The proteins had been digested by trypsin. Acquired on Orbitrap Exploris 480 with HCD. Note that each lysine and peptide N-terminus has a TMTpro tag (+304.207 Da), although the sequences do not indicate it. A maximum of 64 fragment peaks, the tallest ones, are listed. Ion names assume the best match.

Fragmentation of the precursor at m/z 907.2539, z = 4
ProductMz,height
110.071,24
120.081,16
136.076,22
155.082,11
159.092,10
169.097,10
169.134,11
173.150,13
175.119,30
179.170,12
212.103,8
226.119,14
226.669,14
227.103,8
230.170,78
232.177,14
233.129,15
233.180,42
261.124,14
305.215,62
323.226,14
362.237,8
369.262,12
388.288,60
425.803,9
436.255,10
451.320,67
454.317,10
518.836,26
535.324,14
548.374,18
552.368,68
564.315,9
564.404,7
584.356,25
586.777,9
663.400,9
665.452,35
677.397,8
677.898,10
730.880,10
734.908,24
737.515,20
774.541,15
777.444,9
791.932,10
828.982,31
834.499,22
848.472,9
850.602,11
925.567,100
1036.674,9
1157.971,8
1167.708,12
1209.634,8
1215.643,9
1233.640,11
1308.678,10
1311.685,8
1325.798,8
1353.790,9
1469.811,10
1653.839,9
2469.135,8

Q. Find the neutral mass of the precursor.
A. Neutral mass = 4 × (m/z − 1.00728) = 3624.986 Da.

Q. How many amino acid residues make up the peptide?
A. The peptide is 20 residues long.

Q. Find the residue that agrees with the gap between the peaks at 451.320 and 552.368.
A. The residue mass of threonine (T) is 101.048, which matches the gap of 101.048.

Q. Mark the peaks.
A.
y1 451.320
y2 552.368
y3 665.452
y5 925.567
b1 737.515
b1++ 369.262
b2 850.602
b2++ 425.803
b3++ 454.317
b4 1036.674
b4++ 518.836
b5 1167.708
b5++ 584.356
b6 1353.790
b6++ 677.397
b7++ 734.908
b8++ 791.932
b9++ 848.472
a6 1325.798
int QP 226.119
int PY-CO 233.129
int PY 261.124
int SEKQ 777.444
Y immonium 136.076
W immonium 159.092
tag ion 305.215
b6++ 13C 677.898

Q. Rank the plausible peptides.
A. KLGEMWN[+0.9840]NLNDSEKQPYITK - probable, 95%

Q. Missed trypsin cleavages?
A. The count is 2, after K1 and K14.

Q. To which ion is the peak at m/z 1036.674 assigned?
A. You are looking at b4 at m/z 1036.674, which corresponds to the first 4 residues (KLGE), charge 1+.

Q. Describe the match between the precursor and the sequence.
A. The calculated m/z equals 907.2565; accordingly, the error equals -2.8 ppm.